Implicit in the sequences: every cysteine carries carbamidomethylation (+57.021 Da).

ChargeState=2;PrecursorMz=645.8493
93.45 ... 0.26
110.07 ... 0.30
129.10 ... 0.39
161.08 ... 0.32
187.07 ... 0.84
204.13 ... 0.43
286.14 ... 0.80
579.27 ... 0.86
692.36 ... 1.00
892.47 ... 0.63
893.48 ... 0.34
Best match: GEVISIIGSSGSGK
Match confidence: good, 90%
Lower-ranked matches: n/a
Modified residues: none | Molecular formula: C54H95N15O21 | Precursor error: +1.0 ppm | Backbone bonds with an ion: 6 of 13 | From protein: Amino acid ABC transporter, ATP-binding protein (SP_0452, A0A0H2UNL6) | Species: Streptococcus pneumoniae | Precursor neutral mass: 1289.684 Da
Assigned peaks:
* 187.07 = b2
* 204.13 = y2
* 286.14 = b3
* 579.27 = y7
* 692.36 = y8
* 892.47 = y10

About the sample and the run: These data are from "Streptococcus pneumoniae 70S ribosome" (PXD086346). The biological material was derived from Streptococcus pneumoniae TIGR4. The sample: strain: TIGR4; material: purified 70S ribosome; genotype: wild type; extract: in-gel trypsin digest, three gel slices. The peptides result from digestion with trypsin. Measured on Q Exactive HF.